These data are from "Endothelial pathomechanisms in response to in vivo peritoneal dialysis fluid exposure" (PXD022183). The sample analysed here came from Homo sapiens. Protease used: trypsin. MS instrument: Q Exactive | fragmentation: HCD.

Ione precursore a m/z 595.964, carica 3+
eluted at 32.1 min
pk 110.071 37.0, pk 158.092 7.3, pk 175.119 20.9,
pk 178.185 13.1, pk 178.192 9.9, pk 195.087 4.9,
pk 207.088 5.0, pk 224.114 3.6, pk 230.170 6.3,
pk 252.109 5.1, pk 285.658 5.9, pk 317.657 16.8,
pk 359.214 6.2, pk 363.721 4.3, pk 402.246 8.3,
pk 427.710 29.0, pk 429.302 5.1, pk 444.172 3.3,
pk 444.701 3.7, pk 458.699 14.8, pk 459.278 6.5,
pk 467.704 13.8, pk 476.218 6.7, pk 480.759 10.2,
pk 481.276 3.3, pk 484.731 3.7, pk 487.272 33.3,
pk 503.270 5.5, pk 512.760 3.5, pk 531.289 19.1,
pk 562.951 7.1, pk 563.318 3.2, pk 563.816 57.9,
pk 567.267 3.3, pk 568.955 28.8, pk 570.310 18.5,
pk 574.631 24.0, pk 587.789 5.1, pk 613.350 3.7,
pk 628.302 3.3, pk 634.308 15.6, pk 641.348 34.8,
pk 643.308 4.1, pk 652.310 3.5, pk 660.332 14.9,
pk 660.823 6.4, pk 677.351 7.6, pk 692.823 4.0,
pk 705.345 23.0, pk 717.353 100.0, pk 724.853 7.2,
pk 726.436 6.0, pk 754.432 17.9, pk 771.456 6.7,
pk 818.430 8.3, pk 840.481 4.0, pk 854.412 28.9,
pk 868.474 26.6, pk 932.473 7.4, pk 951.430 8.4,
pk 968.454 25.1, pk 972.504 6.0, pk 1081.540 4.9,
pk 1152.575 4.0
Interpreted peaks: 175.119 (y1 +R); 402.246 (y3 +QV); 531.289 (y4 +E); 660.332 (y5 +E); 717.353 (y6 +G); 854.412 (y7 +H); 427.710 (y7^2); 968.454 (y8 +N); 484.731 (y8^2); 1081.540 (y9 +L); 1152.575 (y10 +A); 359.214 (b1 +[+229.1629]-E); 487.272 (b2 +Q); 634.308 (b3 +M[+15.9949]); 705.345 (b4 +A); 818.430 (b5 +L); 932.473 (b6 +N); 628.302 (b9^2 +HGE); 692.823 (b10^2 +E); 158.092 (y1-17); 643.308 (y5-17); 951.430 (y8-17); 476.218 (y8-17^2); 570.310 (b3-64); 641.348 (b4-64); 754.432 (b5-64); 868.474 (b6-64); 459.278 (a2); 677.351 (a4); 574.631 (parent-64^3); 195.087 (internal-HG); 224.114 (internal-NH-28); 252.109 (internal-NH); 444.172 (internal-GEEQ); 110.071 (imm(H)); 230.170 (whole tag)
Peptide: [+229.1629]-EQM[+15.9949]ALNHGEEQVR
Probability: 99%
Modifications: a TMT 6/10/11-plex tag on the N-terminus and oxidation on M3; Share of listed intensity explained: 69%; Bonds covered: 11 of 12; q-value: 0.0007; Protein match: Bisphosphoglycerate mutase (BPGM, P07738); Precursor neutral mass: 1784.870 Da; Residues the ladder does not order: Q11-V12